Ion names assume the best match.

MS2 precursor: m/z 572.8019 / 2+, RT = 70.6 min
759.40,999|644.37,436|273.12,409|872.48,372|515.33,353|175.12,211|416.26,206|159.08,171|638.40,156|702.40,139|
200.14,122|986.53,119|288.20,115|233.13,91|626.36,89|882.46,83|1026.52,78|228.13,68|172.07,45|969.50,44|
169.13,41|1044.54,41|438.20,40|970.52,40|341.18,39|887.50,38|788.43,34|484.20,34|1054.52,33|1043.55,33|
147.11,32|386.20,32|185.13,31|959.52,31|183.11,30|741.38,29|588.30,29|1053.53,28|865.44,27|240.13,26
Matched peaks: y1 +R at 175.12, y2 +I at 288.20, y3 +Q at 416.26, y4 +V at 515.33, y5 +E at 644.37, y6 +D at 759.40, y7 +L at 872.48, y8 +N at 986.53, y9 +G at 1043.55, b2 +TG at 159.08, b3 +N at 273.12, b4 +L at 386.20, y5-H2O at 626.36, y6-H2O at 741.38, y8-NH3 at 969.50, y9-NH3 at 1026.52, b5-NH3 at 484.20, internal GN at 172.07, internal NL-CO at 200.14, internal NL at 228.13, y9 isotope at 1044.54
Leading candidate: TGNLDEVQIR (prob. 0.99)
Formula: C47H81N15O18 | Precursor mass error: +0.7 ppm | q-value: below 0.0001 | Neutral mass: 1143.589 Da

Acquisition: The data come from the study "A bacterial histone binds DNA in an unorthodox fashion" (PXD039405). Conditions of this sample: organism: Bdellovibrio bacteriovorus; material: cells; extract: whole cell extract; method: Q Exactive, HCD, 120 min gradient. The protein sample was treated with trypsin for digestion. These are HCD spectra.